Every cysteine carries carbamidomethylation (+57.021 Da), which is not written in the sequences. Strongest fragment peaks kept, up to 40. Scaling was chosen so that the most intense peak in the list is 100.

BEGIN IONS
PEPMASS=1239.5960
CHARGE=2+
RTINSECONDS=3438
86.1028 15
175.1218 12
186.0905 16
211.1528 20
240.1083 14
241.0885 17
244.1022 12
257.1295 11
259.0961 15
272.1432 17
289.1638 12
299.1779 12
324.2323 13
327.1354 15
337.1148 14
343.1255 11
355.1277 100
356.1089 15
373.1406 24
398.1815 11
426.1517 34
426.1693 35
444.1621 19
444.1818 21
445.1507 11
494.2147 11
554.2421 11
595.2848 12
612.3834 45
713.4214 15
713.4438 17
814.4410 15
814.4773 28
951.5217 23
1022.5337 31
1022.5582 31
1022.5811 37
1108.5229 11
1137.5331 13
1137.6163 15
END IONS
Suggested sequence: EENAIQQENATIDAHTTPLINR
Estimated confidence: 99%
Formula: C103H168N32O39; Precursor mass error: -15.0 ppm; Share of listed intensity explained: 60%; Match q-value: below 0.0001; Observed mass: 2477.177 Da
Fragment matches: b_3-H2O at 355.13 | y_5 at 612.38 | y_9 at 1022.58 | b_4-H2O at 426.17 | y_7 at 814.48 | b_3 at 373.14 | y_8 at 951.52 | b_4 at 444.18 | y_2-NH3 at 272.14 | b_2-H2O at 241.09 | int NA at 186.09 | b_2 at 259.10 | b_3-NH3 at 356.11 | y_6 at 713.42 | y_10 at 1137.62 | int PLI at 324.23 | int NAI at 299.18 | y_1 at 175.12 | y_2 at 289.16 | int QQ at 257.13

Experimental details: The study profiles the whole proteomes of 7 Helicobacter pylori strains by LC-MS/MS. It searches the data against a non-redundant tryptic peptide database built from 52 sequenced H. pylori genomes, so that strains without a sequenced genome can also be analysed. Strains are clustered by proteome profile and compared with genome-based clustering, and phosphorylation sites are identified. Recorded for this sample: organism: Helicobacter pylori. Protease for the digest: trypsin.